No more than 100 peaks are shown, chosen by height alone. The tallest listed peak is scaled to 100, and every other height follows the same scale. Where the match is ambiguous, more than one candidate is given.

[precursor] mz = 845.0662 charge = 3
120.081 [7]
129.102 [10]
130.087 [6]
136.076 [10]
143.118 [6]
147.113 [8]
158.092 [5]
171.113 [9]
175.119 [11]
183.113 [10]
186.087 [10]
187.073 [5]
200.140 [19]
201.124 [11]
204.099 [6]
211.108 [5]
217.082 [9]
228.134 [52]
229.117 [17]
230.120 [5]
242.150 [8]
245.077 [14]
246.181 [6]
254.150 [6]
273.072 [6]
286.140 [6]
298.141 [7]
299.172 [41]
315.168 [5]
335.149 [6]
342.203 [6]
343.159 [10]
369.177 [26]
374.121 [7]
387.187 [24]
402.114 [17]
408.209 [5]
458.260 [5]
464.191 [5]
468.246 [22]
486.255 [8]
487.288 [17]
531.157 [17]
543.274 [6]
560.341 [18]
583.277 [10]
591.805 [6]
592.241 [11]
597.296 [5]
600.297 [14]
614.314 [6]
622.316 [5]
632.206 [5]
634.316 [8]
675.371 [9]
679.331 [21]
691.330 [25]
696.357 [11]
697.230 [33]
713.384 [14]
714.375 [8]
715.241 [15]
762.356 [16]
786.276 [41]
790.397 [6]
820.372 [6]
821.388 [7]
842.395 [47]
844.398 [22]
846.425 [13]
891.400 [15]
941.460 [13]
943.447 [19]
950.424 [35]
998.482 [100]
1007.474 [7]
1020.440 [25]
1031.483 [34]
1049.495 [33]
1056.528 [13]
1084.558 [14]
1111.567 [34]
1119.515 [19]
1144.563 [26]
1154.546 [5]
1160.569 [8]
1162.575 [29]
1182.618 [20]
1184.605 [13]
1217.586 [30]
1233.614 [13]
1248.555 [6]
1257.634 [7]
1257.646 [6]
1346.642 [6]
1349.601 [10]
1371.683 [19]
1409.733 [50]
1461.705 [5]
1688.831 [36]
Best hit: KLE[Carbamidomethyl]GDNTQLQTEVEEAVQEC[Carbamidomethyl]R, 25%; or K[Carbamidomethyl]LEGDNTQLQTEVEEAVQEC[Carbamidomethyl]R, 20%; or [Carbamidomethyl]-KLEGDNTQLQTEVEEAVQEC[Carbamidomethyl]R, 15%; or KLEGD[Carbamidomethyl]NTQLQTEVEEAVQEC[Carbamidomethyl]R, 10%
Same sequence; the site is what is uncertain.
Measured neutral mass: 2532.177 Da
Ions assigned for the leading candidate: 175.119 [y1 +R], 335.149 [y2 +C[Carbamidomethyl]], 464.191 [y3 +E], 592.241 [y4 +Q], 691.330 [y5 +V], 762.356 [y6 +A], 891.400 [y7 +E], 1020.440 [y8 +E], 1119.515 [y9 +V], 1248.555 [y10 +E], 1349.601 [y11 +T], 600.297 [b5], 943.447 [b8 +NTQ], 1056.528 [b9 +L], 1184.605 [b10 +Q], 158.092 [y1-NH3], 468.246 [b4-NH3], 583.277 [b5-NH3], 634.316 [b11-H2O²⁺]

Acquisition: Sampled organism(s): Danio rerio. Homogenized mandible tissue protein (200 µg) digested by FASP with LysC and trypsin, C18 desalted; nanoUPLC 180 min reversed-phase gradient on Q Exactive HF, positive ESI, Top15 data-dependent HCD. Sample details: material: regenerating mandible tissue. The proteins underwent trypsin digestion. Mass spectrometer used: Q Exactive HF. Fragment peaks have been charge-reduced to 1+ wherever their charge could be determined.